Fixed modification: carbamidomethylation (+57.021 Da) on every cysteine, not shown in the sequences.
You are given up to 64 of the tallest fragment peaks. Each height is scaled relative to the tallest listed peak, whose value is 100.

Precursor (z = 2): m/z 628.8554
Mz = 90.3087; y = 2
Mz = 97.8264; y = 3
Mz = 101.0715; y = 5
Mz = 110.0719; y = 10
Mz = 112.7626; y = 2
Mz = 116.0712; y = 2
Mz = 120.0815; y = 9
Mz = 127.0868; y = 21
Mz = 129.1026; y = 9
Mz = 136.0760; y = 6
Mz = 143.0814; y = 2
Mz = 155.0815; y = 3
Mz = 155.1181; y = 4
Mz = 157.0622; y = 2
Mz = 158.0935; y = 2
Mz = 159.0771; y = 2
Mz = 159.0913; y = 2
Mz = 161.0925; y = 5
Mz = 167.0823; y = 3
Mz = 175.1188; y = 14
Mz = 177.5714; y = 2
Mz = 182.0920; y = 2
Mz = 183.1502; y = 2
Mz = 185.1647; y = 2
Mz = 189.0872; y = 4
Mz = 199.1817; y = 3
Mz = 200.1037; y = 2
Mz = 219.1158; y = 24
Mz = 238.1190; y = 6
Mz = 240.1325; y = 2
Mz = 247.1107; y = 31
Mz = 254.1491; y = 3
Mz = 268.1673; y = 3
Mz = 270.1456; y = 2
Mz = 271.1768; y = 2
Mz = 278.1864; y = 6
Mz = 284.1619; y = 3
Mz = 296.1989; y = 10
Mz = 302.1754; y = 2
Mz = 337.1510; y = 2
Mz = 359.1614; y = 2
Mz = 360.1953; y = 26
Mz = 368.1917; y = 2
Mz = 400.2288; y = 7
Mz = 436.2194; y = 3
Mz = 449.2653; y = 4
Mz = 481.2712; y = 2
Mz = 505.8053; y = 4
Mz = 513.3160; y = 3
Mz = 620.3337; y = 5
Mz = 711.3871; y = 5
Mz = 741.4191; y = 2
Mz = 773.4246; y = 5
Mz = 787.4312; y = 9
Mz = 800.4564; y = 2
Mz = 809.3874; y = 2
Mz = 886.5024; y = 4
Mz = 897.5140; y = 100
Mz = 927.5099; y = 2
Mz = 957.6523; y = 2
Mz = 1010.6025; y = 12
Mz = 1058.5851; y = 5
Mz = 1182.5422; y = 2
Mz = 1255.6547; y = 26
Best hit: M[Oxidation]VLPGNVIIER
Conf.: 90%
Could also be: n/a
PTMs: oxidation on M1
Error: +0.3 ppm
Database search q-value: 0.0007
Protein's organism: Pseudomonas aeruginosa
Assignments:
Mz = 90.3087; y = 2; ion = unknown
Mz = 97.8264; y = 3; ion = unknown
Mz = 101.0715; y = 5; ion = unknown
Mz = 110.0719; y = 10; ion = unknown
Mz = 112.7626; y = 2; ion = unknown
Mz = 116.0712; y = 2; ion = unknown
Mz = 120.0815; y = 9; ion = unknown
Mz = 127.0868; y = 21; ion = int PG-CO
Mz = 129.1026; y = 9; ion = unknown
Mz = 136.0760; y = 6; ion = unknown
Mz = 143.0814; y = 2; ion = unknown
Mz = 155.0815; y = 3; ion = int PG
Mz = 155.1181; y = 4; ion = unknown
Mz = 157.0622; y = 2; ion = unknown
Mz = 158.0935; y = 2; ion = y1-NH3
Mz = 159.0771; y = 2; ion = unknown
Mz = 159.0913; y = 2; ion = unknown
Mz = 161.0925; y = 5; ion = unknown
Mz = 167.0823; y = 3; ion = unknown
Mz = 175.1188; y = 14; ion = y1
Mz = 177.5714; y = 2; ion = unknown
Mz = 182.0920; y = 2; ion = unknown
Mz = 183.1502; y = 2; ion = unknown
Mz = 185.1647; y = 2; ion = unknown
Mz = 189.0872; y = 4; ion = unknown
Mz = 199.1817; y = 3; ion = unknown
Mz = 200.1037; y = 2; ion = unknown
Mz = 219.1158; y = 24; ion = a2
Mz = 238.1190; y = 6; ion = unknown
Mz = 240.1325; y = 2; ion = unknown
Mz = 247.1107; y = 31; ion = b2
Mz = 254.1491; y = 3; ion = unknown
Mz = 268.1673; y = 3; ion = int LPG
Mz = 270.1456; y = 2; ion = unknown
Mz = 271.1768; y = 2; ion = unknown
Mz = 278.1864; y = 6; ion = unknown
Mz = 284.1619; y = 3; ion = unknown
Mz = 296.1989; y = 10; ion = b3-CH4SO
Mz = 302.1754; y = 2; ion = unknown
Mz = 337.1510; y = 2; ion = unknown
Mz = 359.1614; y = 2; ion = unknown
Mz = 360.1953; y = 26; ion = b3
Mz = 368.1917; y = 2; ion = int PGNV
Mz = 400.2288; y = 7; ion = unknown
Mz = 436.2194; y = 3; ion = unknown
Mz = 449.2653; y = 4; ion = y8++
Mz = 481.2712; y = 2; ion = unknown
Mz = 505.8053; y = 4; ion = y9++
Mz = 513.3160; y = 3; ion = unknown
Mz = 620.3337; y = 5; ion = p-NH3++
Mz = 711.3871; y = 5; ion = unknown
Mz = 741.4191; y = 2; ion = unknown
Mz = 773.4246; y = 5; ion = unknown
Mz = 787.4312; y = 9; ion = unknown
Mz = 800.4564; y = 2; ion = y7
Mz = 809.3874; y = 2; ion = unknown
Mz = 886.5024; y = 4; ion = unknown
Mz = 897.5140; y = 100; ion = y8
Mz = 927.5099; y = 2; ion = unknown
Mz = 957.6523; y = 2; ion = unknown
Mz = 1010.6025; y = 12; ion = y9
Mz = 1058.5851; y = 5; ion = unknown
Mz = 1182.5422; y = 2; ion = unknown
Mz = 1255.6547; y = 26; ion = unknown

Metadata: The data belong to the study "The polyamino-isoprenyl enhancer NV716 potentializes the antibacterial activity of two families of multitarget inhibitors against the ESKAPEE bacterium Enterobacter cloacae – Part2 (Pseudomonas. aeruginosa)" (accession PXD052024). The sample was prepared from Pseudomonas aeruginosa BWHPSA046. Sample details: strain: PAO1; material: total cell lysate; extract: streptavidin enrichment of desthiobiotin-clicked proteins. Digestion of the proteins employed trypsin. The instrument was Q Exactive Plus. Processing: isotope clusters collapsed and converted to charge 1; other peaks left as measured.